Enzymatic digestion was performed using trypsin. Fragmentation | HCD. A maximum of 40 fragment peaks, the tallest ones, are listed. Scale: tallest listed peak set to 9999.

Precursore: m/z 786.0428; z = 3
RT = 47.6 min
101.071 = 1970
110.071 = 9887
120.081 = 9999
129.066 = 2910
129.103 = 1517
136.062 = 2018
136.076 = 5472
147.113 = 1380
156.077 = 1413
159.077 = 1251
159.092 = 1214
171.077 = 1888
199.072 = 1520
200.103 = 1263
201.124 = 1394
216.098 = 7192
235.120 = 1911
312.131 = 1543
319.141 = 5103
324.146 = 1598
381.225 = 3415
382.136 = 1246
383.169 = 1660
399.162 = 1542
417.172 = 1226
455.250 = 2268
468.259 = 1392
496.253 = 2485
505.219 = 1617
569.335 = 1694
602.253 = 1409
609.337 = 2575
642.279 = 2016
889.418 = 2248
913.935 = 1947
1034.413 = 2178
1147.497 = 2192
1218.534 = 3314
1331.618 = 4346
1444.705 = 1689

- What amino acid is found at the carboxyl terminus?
  Residue: tyrosine (Y).

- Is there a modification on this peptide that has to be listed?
  No, nothing to report.

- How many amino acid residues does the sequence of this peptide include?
  Residue count: 20.

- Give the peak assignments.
  319.14 y2
505.22 y3
642.28 y4
1034.41 y7
1147.50 y8
1218.53 y9
1331.62 y10
1444.71 y11
913.94 y15^2
216.10 b2
417.17 b4
199.07 b2-NH3
312.13 b3-H2O
399.16 b4-H2O
159.08 internal AS
201.12 internal SI
324.15 internal HW
383.17 internal ASSH
110.07 Imm-H
136.08 Imm-Y
159.09 Imm-W

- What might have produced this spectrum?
  #1 TNNSIASSHILALNYDHWHY - 99%

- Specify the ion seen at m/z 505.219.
  m/z 505.219 is identified as y3, representing the last 3 residues (WHY), charge 1+.